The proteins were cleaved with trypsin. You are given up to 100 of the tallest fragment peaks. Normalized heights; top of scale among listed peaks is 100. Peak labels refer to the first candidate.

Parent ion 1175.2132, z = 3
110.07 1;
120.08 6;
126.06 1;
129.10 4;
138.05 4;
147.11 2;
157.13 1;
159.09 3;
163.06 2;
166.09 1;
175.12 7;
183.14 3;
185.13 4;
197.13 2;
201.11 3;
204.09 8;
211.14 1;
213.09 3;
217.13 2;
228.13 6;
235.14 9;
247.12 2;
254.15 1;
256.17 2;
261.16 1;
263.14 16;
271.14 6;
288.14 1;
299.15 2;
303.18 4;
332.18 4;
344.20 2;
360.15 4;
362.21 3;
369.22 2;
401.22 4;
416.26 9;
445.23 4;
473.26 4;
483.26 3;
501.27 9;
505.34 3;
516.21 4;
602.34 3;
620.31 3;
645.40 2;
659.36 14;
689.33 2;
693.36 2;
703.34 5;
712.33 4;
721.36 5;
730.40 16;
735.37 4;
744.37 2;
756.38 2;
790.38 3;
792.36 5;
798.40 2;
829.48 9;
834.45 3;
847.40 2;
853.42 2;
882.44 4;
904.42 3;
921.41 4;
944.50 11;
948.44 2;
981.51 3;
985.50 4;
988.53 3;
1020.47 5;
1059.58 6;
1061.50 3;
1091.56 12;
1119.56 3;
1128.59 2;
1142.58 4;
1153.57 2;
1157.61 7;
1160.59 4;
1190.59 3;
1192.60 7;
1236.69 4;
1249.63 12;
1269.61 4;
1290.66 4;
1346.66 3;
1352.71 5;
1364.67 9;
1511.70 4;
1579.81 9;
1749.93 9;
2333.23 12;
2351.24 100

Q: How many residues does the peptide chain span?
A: Residue count: 31.

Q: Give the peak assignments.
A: [(730.40, "y6"), (263.14, "b2"), (659.36, "y5"), (1091.56, "y9"), (1249.63, "y11"), (944.50, "y8"), (416.26, "y3"), (235.14, "a2"), (829.48, "y7"), (1364.67, "y12"), (1192.60, "y10"), (175.12, "y1"), (120.08, "immonium F"), (721.36, "b6"), (703.34, "b6-H2O"), (360.15, "int(PDF)"), (303.18, "y2"), (1511.70, "y13"), (620.31, "int(PDFLF)"), (1346.66, "y12-H2O"), (834.45, "b7"), (981.51, "b8"), (362.21, "b3"), (602.34, "y4"), (693.36, "a6"), (1153.57, "b10"), (344.20, "b3-H2O")]

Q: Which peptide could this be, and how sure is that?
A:
  VYVPDFLFGDEVGNDVVM[+15.9949]M[+15.9949]DGTFDVAGWLQR (prob. 99%)

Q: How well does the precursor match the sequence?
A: Referenced to the computed m/z of 1175.2110, the error is +1.9 ppm.

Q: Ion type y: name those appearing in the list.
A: y1, y2, y3, y4, y5, y6, y7, y8, y9, y10, y11, y12 and y13.